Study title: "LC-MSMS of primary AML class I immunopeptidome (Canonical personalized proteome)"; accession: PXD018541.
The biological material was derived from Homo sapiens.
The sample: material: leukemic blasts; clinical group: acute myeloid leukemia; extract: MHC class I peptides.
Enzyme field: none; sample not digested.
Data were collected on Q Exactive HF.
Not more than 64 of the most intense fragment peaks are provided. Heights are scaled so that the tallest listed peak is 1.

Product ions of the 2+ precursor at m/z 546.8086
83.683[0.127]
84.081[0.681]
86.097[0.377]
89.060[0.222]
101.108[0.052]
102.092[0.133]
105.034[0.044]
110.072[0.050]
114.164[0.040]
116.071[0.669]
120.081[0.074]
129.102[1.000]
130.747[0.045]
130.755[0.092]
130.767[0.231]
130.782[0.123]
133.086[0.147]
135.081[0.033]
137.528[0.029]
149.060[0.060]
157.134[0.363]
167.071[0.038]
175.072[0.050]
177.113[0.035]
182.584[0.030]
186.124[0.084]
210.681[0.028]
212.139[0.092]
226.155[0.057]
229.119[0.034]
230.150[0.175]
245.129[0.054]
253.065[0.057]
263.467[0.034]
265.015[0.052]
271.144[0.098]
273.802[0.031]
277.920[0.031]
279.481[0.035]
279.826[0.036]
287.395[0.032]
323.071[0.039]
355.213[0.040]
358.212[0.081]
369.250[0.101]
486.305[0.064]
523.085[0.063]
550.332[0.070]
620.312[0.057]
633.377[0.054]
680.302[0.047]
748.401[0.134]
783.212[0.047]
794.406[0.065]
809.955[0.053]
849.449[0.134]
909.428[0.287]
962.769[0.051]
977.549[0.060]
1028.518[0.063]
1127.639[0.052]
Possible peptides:
1. KPFLFDTKP, probability 0.99
Error: +1.0 ppm | Explained intensity: 35% | Bonds covered: 6 of 8 | Neutral mass: 1091.603 Da
Peak labels:
| m/z | ion |
|---|---|
| 84.081 | Imm-K-NH3 |
| 86.097 | Imm-L/I |
| 101.108 | a1 |
| 116.071 | y1 |
| 120.081 | Imm-F |
| 226.155 | b2 |
| 355.213 | b3-H2O |
| 358.212 | internal PFL |
| 486.305 | b4 |
| 620.312 | internal PFLFD |
| 633.377 | b5 |
| 748.401 | b6 |
| 849.449 | b7 |
| 977.549 | b8 |